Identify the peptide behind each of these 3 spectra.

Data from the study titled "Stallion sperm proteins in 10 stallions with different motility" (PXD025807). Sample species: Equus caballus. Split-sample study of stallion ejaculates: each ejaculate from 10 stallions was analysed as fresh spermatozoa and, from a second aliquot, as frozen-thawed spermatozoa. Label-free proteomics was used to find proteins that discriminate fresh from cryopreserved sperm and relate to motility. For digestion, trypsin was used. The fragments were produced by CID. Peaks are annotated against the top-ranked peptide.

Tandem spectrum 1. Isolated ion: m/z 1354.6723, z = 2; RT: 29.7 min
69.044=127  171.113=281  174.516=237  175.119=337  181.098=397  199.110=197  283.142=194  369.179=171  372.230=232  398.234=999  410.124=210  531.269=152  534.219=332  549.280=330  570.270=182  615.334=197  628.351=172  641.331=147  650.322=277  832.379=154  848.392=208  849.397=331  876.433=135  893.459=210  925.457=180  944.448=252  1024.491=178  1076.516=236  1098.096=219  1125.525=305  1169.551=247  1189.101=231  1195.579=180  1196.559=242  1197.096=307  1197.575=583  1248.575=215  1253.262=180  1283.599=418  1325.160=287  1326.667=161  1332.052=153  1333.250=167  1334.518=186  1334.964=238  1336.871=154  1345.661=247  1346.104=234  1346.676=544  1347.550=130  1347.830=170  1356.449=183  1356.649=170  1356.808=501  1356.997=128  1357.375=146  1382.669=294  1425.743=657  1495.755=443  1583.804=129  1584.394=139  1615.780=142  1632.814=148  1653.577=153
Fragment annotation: {"175.119": "y1", "531.269": "y4-H2O", "534.219": "int. PTYGD", "549.280": "y4", "650.322": "y5", "849.397": "b8", "876.433": "y8-NH3", "893.459": "y8", "1024.491": "y9", "1076.516": "b10", "1125.525": "y10", "1195.579": "b11-H2O", "1196.559": "y11", "1197.096": "y22(2+)", "1283.599": "y12", "1326.667": "b12", "1345.661": "parent-H2O(2+)", "1382.669": "y13", "1425.743": "b13", "1495.755": "y14", "1583.804": "b15", "1615.780": "y15-NH3", "1632.814": "y15"}
Peptide matches:
  LTTPTYGDLNHLVSATMSGVTTC(cam)LR (prob. 99%)
Formula: C115H190N32O39S2

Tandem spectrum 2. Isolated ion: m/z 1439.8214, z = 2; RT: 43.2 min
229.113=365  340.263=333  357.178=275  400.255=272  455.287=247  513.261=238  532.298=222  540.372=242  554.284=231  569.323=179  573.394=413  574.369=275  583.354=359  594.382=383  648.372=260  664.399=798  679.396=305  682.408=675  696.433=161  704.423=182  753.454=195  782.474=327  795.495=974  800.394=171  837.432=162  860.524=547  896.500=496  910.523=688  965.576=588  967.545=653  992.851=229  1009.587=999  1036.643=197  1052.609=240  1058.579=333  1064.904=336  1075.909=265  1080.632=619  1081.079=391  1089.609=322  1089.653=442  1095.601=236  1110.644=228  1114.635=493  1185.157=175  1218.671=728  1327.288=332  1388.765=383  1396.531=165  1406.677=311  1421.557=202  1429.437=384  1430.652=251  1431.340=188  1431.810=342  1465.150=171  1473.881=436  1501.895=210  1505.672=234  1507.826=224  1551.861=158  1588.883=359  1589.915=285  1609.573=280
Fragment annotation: {"455.287": "int. DLLL", "569.323": "b5", "573.394": "y5", "664.399": "b6-H2O", "682.408": "b6", "704.423": "y6", "795.495": "b7", "860.524": "y8", "910.523": "b8", "1009.587": "b9", "1080.632": "b10", "1089.653": "y11", "1218.671": "y12", "1388.765": "y14", "1431.340": "parent-NH3(2+)", "1473.881": "b14-NH3", "1588.883": "y16"}
Peptide matches:
  VQDLLLLDVAPLSLGLETAGGVMTVLIK (prob. 90%)
Formula: C131H228N30O39S

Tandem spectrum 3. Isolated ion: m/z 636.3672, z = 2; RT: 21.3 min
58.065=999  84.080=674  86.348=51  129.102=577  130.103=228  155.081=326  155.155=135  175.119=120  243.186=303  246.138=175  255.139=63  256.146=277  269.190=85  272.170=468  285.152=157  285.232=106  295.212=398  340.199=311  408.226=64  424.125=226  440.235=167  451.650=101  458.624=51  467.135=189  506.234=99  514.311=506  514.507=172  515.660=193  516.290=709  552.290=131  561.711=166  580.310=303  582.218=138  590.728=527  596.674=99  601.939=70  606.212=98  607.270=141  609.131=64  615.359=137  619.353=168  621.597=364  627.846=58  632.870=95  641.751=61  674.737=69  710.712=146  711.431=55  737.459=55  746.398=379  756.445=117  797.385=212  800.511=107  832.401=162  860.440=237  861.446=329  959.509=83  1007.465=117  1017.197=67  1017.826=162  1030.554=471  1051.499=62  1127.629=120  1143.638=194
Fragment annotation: {"84.080": "imm K-NH3", "175.119": "y1", "272.170": "y2", "285.232": "a3", "295.212": "b3-H2O", "516.290": "y4", "615.359": "y5", "627.846": "parent-NH3(2+)", "746.398": "y6", "756.445": "b7", "860.440": "y7", "959.509": "y8", "1030.554": "y9", "1143.638": "y10"}
Peptide matches:
  KLAVNMVPFPR (prob. 99%)
Formula: C59H98N16O13S